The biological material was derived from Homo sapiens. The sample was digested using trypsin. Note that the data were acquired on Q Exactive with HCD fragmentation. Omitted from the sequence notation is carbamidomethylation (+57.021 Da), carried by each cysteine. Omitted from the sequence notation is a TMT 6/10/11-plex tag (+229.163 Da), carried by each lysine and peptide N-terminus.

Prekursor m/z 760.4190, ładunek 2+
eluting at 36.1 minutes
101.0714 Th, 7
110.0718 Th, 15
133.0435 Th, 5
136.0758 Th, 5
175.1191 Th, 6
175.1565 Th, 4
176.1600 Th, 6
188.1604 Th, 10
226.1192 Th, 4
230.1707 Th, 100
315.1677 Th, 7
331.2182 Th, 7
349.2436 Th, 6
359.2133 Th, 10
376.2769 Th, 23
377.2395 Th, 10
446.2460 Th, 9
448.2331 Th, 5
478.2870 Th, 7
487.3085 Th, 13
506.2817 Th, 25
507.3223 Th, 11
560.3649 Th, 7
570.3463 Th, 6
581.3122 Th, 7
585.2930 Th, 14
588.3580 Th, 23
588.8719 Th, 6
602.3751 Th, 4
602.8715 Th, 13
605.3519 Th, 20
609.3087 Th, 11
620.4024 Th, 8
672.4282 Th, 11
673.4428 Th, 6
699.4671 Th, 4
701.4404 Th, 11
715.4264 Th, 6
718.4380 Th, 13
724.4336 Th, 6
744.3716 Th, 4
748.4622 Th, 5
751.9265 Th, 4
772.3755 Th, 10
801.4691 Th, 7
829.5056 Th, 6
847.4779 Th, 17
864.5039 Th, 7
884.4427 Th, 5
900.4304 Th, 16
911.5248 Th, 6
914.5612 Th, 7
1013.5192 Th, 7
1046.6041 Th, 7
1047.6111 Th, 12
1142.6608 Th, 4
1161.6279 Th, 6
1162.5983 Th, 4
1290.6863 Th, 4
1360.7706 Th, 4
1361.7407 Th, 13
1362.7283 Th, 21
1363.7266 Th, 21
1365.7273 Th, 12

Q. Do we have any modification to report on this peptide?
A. No, nothing to report.

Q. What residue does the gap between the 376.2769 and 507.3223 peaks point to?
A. Gap: 131.0454 | Match: methionine (M) | Residue mass: 131.0405

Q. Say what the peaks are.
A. imm(Q) = 101.0714 | imm(Y) = 136.0758 | intact tag = 230.1707 | a1 = 331.2182 | b1 = 359.2133 | y1 = 376.2769 | b2 = 446.2460 | y2 = 507.3223 | y7^2+ = 581.3122 | b3 = 609.3087 | y3 = 620.4024 | y4 = 748.4622 | b4 = 772.3755 | b5 = 900.4304 | y5 = 911.5248 | b6 = 1013.5192 | y7 = 1161.6279

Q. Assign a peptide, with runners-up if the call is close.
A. {"ESYYQLMK": "almost certain"}

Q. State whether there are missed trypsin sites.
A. None present.

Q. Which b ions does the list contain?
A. b1, b2, b3, b4, b5 and b6.

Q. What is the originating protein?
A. Spermidine synthase (SRM, P19623), residues 187 to 194.

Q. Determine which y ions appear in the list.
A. y1, y2, y3, y4, y5 and y7.